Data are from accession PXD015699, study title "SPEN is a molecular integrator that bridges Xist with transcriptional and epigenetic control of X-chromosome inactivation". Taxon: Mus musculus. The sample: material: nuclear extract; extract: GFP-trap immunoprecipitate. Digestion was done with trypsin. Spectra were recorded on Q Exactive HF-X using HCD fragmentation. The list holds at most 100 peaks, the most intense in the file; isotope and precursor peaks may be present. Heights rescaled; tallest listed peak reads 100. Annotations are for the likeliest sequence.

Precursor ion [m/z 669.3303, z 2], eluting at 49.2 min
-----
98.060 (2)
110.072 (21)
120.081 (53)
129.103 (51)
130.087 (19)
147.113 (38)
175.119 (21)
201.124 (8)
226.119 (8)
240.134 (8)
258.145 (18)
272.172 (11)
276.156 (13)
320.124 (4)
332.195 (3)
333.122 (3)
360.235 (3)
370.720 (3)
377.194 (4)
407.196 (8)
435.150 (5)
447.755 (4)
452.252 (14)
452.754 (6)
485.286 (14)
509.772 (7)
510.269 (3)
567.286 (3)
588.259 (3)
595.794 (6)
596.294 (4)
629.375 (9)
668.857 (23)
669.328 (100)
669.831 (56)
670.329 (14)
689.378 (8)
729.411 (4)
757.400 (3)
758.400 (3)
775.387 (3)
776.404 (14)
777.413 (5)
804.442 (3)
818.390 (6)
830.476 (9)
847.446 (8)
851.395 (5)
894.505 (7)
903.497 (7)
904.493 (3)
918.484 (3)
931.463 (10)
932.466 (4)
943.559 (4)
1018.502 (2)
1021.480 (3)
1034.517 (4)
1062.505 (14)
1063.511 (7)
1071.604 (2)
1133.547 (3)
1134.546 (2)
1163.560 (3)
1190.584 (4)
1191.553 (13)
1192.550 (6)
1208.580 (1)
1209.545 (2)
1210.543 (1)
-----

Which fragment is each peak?
147.113 y(1) | 276.156 y(2) | 407.196 y(3) | 804.442 y(6) | 509.772 y(8)++ | 567.286 y(9)++ | 1190.584 y(10) | 595.794 y(10)++ | 320.124 b(3) | 435.150 b(4) | 931.463 b(8) | 1062.505 b(9) | 1191.553 b(10) | 129.103 y(1)-H2O | 130.087 y(1)-NH3 | 258.145 y(2)-H2O | 1163.560 a(10) | 669.328 p++ | 120.081 imm F | 510.269 y(8)++ M+1 | 596.294 y(10)++ M+1 | 669.831 p++ M+1 | 670.329 p++ M+2 | 932.466 b(8) M+1 | 1063.511 b(9) M+1 | 1192.550 b(10) M+1

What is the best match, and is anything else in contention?
1) FGDDVRQLMEK: firm, 99%